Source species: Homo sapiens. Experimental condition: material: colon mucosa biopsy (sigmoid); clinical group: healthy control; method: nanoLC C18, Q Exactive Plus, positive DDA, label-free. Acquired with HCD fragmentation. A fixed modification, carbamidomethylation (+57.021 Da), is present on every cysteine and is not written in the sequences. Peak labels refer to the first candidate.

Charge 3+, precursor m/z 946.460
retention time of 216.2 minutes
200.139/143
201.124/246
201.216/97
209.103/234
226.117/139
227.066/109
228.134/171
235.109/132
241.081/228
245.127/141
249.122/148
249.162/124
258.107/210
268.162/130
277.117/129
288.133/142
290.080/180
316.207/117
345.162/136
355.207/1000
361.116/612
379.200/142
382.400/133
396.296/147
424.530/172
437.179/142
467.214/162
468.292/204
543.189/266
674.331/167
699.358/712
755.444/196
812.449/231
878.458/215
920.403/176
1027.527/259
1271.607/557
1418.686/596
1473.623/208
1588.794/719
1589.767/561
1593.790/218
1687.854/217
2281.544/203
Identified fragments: 355.207 [y3 +HAK], 468.292 [y4 +I], 699.358 [y6 +CA], 812.449 [y7 +L], 1027.527 [y9 +TN], 1271.607 [y11 +ED], 1588.794 [y14 +GLF], 1687.854 [y15 +V], 1418.686 [b13], 200.139 [y2-18], 201.124 [y2-17], 209.103 [HA internal], 228.134 [NL internal], 235.109 [AY internal], 249.122 [FE-28 internal], 258.107 [QE internal], 277.117 [FE internal], 290.080 [CE internal], 361.116 [EAC internal]
Suggested sequence: ALQEACEAYLVGLFEDTNLCAIHAK as its M+1 isotope, good
Mods: only the fixed ones
Matched intensity: 60%
Bonds covered: 9 of 24
Protein match: Histone H3.1 (H3C1, P68431)
Location: 92-116
Observed mass: 2836.358 Da (M+1 peak)
Residues whose order the peaks leave open: A1-L10, G12-L13, E15-D16, T17-N18, C20-A21, H23-K25